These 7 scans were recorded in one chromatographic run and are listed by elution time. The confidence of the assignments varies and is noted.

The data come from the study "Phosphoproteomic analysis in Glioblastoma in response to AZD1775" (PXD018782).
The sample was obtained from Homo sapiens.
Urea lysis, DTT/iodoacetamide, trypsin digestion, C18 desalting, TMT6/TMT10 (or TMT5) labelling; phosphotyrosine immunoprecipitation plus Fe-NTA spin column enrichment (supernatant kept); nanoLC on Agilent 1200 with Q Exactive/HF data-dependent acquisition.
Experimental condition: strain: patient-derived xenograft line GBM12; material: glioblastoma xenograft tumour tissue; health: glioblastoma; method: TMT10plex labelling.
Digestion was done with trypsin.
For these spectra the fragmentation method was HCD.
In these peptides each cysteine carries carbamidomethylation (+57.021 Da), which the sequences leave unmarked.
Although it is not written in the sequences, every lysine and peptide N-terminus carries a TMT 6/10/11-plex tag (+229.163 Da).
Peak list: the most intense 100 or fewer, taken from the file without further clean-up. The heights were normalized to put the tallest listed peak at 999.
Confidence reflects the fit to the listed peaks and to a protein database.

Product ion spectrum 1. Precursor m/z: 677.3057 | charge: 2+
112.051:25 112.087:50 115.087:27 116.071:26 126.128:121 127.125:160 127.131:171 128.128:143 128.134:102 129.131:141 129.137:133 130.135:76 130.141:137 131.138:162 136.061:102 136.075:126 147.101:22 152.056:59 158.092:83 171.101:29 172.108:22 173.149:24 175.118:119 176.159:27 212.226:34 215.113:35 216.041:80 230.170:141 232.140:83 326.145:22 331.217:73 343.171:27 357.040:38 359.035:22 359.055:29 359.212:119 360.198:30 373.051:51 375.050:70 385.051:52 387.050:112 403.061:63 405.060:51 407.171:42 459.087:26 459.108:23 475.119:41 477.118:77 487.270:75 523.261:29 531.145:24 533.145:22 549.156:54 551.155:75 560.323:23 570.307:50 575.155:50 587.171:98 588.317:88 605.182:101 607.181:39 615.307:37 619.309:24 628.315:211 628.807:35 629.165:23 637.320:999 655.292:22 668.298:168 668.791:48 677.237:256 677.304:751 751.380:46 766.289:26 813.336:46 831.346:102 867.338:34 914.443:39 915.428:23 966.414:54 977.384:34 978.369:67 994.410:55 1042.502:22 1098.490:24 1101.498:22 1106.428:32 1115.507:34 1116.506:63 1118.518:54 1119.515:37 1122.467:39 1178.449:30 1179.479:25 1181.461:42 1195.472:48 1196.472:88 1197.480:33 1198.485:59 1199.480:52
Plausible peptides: {"EQTY(+79.97)YQGR": 0.99}
Calculated mass: 1352.5965 Da; Matched intensity: 53%; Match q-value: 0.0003; From protein: SHC-transforming protein 3 (SHC3, Q92529); Measured neutral mass: 1352.597 Da; Order not shown by the fragments: none
Fragment annotation:
  677.304 precursor++
  628.315 precursor-H3PO4++
  127.131 tag reporter
  668.298 precursor-H2O++
  131.138 tag reporter
  127.125 tag reporter
  128.128 tag reporter
  129.131 tag reporter
  230.170 intact tag
  130.141 tag reporter
  129.137 tag reporter
  136.075 imm. Y
  126.128 tag reporter
  175.118 y1+
  359.212 b1+
  128.134 tag reporter
  831.346 b4+
  588.317 b3+
  232.140 y2+
  158.092 y1-NH3+
  216.041 imm. Y(ph)
  130.135 tag reporter
  487.270 b2+
  331.217 a1+
  978.369 y7-NH3+
  994.410 b5+
  966.414 a5+
  112.087 imm. R-NH3
  570.307 b3-H2O+
  668.791 precursor-NH3++
  813.336 b4-H2O+
  1122.467 b6+
  215.113 y2-NH3+
  867.338 y6+
  977.384 b5-NH3+
  360.198 y3+
  523.261 y4+
  343.171 y3-NH3+
  766.289 y5+
  1179.479 b7+
  560.323 a3+

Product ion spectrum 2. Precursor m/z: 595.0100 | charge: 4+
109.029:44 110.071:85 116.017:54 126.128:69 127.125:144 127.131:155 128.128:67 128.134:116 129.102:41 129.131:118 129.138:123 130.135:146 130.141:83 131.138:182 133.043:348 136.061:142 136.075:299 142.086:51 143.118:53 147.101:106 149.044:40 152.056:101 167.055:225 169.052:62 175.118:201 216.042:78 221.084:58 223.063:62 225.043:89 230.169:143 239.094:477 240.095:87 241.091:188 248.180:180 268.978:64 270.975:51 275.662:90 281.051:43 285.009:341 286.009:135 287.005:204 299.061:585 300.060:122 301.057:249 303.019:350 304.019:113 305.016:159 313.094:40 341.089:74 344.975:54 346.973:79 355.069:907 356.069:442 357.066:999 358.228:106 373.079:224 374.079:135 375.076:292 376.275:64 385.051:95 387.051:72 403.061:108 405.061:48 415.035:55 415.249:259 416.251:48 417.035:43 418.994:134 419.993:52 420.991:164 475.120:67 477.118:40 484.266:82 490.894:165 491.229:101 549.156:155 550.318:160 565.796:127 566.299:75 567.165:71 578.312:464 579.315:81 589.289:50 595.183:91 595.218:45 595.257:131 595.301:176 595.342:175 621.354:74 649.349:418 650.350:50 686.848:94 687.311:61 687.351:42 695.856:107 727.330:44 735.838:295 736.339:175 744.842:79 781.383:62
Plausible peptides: {"QGYACPYY(+79.97)HNS(+79.97)KDR": 0.50, "QGYACPY(+79.97)YHNS(+79.97)KDR": 0.45}
The peaks do not settle the modification site.
From protein: RING finger protein unkempt homolog (UNK, Q9C0B0); Measured neutral mass: 2376.011 Da
Fragment annotation, assuming the first:
  578.312 b3+
  649.349 b4+
  133.043 imm. C(cam)
  136.075 imm. Y
  735.838 y9-H3PO4++
  415.249 b2+
  175.118 y1+
  131.138 tag reporter
  736.339 y9-H3PO4++ 13C
  550.318 a3+
  127.131 tag reporter
  130.135 tag reporter
  127.125 tag reporter
  230.169 intact tag
  129.138 tag reporter
  129.131 tag reporter
  128.134 tag reporter
  358.228 b1+
  110.071 imm. H
  130.141 tag reporter
  484.266 y6-H3PO4++
  579.315 b3+ 13C
  216.042 imm. Y(ph)
  621.354 a4+
  126.128 tag reporter
  128.128 tag reporter
  687.311 y8-H3PO4++
  650.350 b4+ 13C
  416.251 b2+ 13C

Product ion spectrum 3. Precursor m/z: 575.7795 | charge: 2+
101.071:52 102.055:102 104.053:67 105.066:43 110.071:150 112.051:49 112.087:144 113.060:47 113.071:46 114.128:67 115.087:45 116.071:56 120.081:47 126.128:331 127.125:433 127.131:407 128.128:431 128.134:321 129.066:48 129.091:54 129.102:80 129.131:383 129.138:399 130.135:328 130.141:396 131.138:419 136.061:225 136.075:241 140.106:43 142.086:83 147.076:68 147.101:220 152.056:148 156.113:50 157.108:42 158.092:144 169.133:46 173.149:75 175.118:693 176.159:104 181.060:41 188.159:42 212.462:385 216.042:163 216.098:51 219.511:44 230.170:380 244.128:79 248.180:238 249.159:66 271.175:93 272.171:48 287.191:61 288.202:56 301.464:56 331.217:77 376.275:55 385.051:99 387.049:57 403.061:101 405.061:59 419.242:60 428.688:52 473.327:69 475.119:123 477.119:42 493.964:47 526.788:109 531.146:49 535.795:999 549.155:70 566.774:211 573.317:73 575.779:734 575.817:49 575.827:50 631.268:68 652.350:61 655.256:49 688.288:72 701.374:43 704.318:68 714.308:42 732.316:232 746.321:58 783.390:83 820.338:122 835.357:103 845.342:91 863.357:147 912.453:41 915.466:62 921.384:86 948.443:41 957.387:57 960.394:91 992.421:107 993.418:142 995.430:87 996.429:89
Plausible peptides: {"TGY(+79.97)TMLR": 0.99}
Calculated mass: 1149.5456 Da; Matched intensity: 56%; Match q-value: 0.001; From protein: Exostosin-like 3 (EXTL3, O43909); Measured neutral mass: 1149.544 Da; Order not shown by the fragments: G2-Y3
Fragment annotation:
  575.779 precursor++
  175.118 y1+
  127.125 tag reporter
  128.128 tag reporter
  131.138 tag reporter
  127.131 tag reporter
  129.138 tag reporter
  130.141 tag reporter
  129.131 tag reporter
  230.170 intact tag
  126.128 tag reporter
  130.135 tag reporter
  128.134 tag reporter
  136.075 imm. Y
  732.316 b4+
  566.774 precursor-H2O++
  216.042 imm. Y(ph)
  863.357 b5+
  158.092 y1-NH3+
  112.087 imm. R-NH3
  820.338 y6+
  526.788 precursor-H3PO4++
  835.357 a5+
  271.175 y2-NH3+
  845.342 b5-H2O+
  331.217 b1+
  704.318 a4+
  631.268 b3+
  104.053 imm. M
  419.242 y3+
  288.202 y2+
  157.108 y1-H2O+
  714.308 b4-H2O+

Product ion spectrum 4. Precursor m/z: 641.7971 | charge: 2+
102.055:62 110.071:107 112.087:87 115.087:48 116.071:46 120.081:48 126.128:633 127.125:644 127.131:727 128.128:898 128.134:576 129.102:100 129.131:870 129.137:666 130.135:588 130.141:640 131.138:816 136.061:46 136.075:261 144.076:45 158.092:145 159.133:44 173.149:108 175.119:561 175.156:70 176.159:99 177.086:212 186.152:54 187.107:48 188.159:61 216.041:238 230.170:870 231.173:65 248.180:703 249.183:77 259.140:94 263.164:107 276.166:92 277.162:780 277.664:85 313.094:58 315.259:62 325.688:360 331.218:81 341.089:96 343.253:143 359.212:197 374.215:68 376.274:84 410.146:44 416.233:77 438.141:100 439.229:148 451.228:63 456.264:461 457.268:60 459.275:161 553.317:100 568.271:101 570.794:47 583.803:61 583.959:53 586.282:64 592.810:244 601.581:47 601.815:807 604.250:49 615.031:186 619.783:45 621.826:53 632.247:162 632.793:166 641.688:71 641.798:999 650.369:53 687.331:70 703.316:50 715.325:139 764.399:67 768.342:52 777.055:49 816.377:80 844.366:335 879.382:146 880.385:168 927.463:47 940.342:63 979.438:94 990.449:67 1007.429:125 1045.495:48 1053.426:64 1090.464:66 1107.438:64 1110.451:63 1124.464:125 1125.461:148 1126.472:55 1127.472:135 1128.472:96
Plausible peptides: {"LY(+79.97)EEYTR": 0.99}
Calculated mass: 1281.5845 Da; Matched intensity: 61%; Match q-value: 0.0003; Measured neutral mass: 1281.580 Da; Order not shown by the fragments: none
Fragment annotation:
  641.798 precursor++
  128.128 tag reporter
  129.131 tag reporter
  230.170 intact tag
  131.138 tag reporter
  127.131 tag reporter
  129.137 tag reporter
  127.125 tag reporter
  130.141 tag reporter
  126.128 tag reporter
  130.135 tag reporter
  128.134 tag reporter
  175.119 y1+
  844.366 b4+
  136.075 imm. Y
  592.810 precursor-H3PO4++
  216.041 imm. Y(ph)
  632.793 precursor-H2O++
  439.229 y3+
  158.092 y1-NH3+
  343.253 b1+
  715.325 b3+
  1007.429 b5+
  568.271 y4+
  979.438 a5+
  259.140 y2-NH3+
  276.166 y2+
  112.087 imm. R-NH3
  816.377 a4+
  687.331 a3+
  1090.464 b6-H2O+
  231.173 intact tag 13C
  586.282 b2+
  940.342 y6+
  102.055 imm. E
  315.259 a1+

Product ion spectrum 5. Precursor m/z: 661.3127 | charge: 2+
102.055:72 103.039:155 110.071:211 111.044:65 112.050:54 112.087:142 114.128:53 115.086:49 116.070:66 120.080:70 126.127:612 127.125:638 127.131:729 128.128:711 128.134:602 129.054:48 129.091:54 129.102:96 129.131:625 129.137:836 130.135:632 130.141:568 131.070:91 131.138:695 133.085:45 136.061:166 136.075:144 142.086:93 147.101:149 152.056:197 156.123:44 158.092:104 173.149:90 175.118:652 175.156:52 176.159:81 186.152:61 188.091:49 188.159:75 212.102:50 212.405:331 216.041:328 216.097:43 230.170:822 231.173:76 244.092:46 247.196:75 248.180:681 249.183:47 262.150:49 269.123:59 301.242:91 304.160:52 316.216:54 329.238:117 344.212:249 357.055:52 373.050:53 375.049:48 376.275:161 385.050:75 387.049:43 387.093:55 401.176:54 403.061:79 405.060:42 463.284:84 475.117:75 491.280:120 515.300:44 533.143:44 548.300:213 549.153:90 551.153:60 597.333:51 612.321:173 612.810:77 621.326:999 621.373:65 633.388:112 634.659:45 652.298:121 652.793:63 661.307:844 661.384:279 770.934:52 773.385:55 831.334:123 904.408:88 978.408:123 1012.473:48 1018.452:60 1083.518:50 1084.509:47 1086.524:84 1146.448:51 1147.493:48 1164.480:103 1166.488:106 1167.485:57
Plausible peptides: {"NFGLY(+79.97)NER": 0.99}
Calculated mass: 1320.6067 Da; Matched intensity: 62%; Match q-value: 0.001; From protein: Aspartate aminotransferase, cytoplasmic (GOT1, P17174); Measured neutral mass: 1320.611 Da; Order not shown by the fragments: L4-Y5
Fragment annotation:
  661.307 precursor++
  129.137 tag reporter
  230.170 intact tag
  127.131 tag reporter
  128.128 tag reporter
  131.138 tag reporter
  175.118 y1+
  127.125 tag reporter
  130.135 tag reporter
  129.131 tag reporter
  126.127 tag reporter
  128.134 tag reporter
  130.141 tag reporter
  216.041 imm. Y(ph)
  344.212 b1+
  548.300 b3+
  612.321 precursor-H3PO4++
  136.075 imm. Y
  112.087 imm. R-NH3
  978.408 y7+
  831.334 y6+
  652.298 precursor-H2O++
  491.280 b2+
  158.092 y1-NH3+
  904.408 b5+
  463.284 a2+
  231.173 intact tag 13C
  102.055 imm. E
  120.080 imm. F
  1018.452 b6+
  401.176 y3-NH3+
  316.216 a1+
  304.160 y2+
  1147.493 b7+

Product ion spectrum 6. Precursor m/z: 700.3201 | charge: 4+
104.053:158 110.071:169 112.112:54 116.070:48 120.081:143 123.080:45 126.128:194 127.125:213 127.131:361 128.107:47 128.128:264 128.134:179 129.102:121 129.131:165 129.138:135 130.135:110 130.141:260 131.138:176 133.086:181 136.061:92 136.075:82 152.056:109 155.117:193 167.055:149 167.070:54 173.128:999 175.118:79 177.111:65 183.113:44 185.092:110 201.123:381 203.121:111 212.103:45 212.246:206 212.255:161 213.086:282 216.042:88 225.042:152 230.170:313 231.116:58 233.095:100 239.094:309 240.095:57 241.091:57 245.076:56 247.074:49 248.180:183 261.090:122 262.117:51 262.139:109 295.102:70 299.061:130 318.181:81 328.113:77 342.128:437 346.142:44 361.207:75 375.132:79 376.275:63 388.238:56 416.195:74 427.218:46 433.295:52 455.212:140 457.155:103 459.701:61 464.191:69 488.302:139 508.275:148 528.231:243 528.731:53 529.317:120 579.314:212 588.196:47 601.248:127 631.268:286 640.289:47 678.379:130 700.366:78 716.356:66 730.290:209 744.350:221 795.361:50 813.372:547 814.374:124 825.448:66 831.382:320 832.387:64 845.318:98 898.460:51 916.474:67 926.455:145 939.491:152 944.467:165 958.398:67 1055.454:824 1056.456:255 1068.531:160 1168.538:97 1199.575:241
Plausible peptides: {"TGY(+79.97)LSIVMDPDELPLDEHCER": 0.99}
Calculated mass: 2797.2543 Da; Matched intensity: 52%; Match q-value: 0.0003; From protein: Vascular endothelial growth factor receptor 2 (KDR, P35968); Measured neutral mass: 2797.251 Da; Order not shown by the fragments: T1-G2, V7-E12, C19-E20
Fragment annotation:
  1055.454 y8+
  813.372 b5-H2O+
  342.128 PDE internal
  127.131 tag reporter
  831.382 b5+
  230.170 intact tag
  631.268 b3+
  128.128 tag reporter
  130.141 tag reporter
  1056.456 y8+ 13C
  528.231 y8++
  744.350 b4+
  127.125 tag reporter
  730.290 y5+
  126.128 tag reporter
  128.134 tag reporter
  131.138 tag reporter
  110.071 imm. H
  129.131 tag reporter
  944.467 b6+
  104.053 imm. M
  926.455 b6-H2O+
  455.212 PDEL internal
  129.138 tag reporter
  601.248 y4+
  814.374 b5-H2O+ 13C
  130.135 tag reporter
  457.155 DPDE internal
  845.318 y6+
  1168.538 y9+
  216.042 imm. Y(ph)
  136.075 imm. Y
  175.118 y1+
  328.113 DPD internal
  464.191 y3+
  958.398 y7+
  916.474 a6+
  716.356 a4+
  832.387 b5+ 13C
  388.238 b2+
  528.731 y8++ 13C
  640.289 y10-H2O++
  346.142 VMD internal

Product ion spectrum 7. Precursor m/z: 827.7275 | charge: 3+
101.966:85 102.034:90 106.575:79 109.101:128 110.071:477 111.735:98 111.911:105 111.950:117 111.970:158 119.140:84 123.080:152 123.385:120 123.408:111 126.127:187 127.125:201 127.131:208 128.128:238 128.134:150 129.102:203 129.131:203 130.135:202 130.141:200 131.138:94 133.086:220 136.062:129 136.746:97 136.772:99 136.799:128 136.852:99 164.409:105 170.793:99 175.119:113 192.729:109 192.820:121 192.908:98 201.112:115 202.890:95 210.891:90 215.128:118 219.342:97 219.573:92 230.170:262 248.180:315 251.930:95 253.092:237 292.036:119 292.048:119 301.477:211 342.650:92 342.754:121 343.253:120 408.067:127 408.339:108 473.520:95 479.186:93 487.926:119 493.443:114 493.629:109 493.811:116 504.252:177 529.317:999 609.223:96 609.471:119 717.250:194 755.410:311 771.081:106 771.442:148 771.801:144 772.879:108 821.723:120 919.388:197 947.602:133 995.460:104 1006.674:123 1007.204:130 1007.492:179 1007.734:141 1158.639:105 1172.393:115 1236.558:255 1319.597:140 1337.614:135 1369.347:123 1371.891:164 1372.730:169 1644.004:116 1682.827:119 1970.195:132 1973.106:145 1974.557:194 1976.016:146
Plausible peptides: {"IADPEHDHTGFLTEY(+79.97)VATR": 0.90}
Calculated mass: 2480.1576 Da; Matched intensity: 39%; From protein: Mitogen-activated protein kinase 3 (MAPK3, P27361); Measured neutral mass: 2480.161 Da; Order not shown by the fragments: I1-D3, P4-E5, H6-D7, G10-L12, T13-T18
Fragment annotation:
  529.317 b3+
  110.071 imm. H
  755.410 b5+
  230.170 intact tag
  1236.558 y10+
  128.128 tag reporter
  127.131 tag reporter
  129.131 tag reporter
  130.135 tag reporter
  127.125 tag reporter
  130.141 tag reporter
  919.388 y7+
  126.127 tag reporter
  1007.492 b7+
  504.252 b7++
  128.134 tag reporter
  1319.597 y11-H2O+
  1337.614 y11+
  821.723 precursor-H2O+++
  215.128 y4-NH3++
  175.119 y1+
  772.879 b12-H2O++
  131.138 tag reporter
  479.186 DPEH internal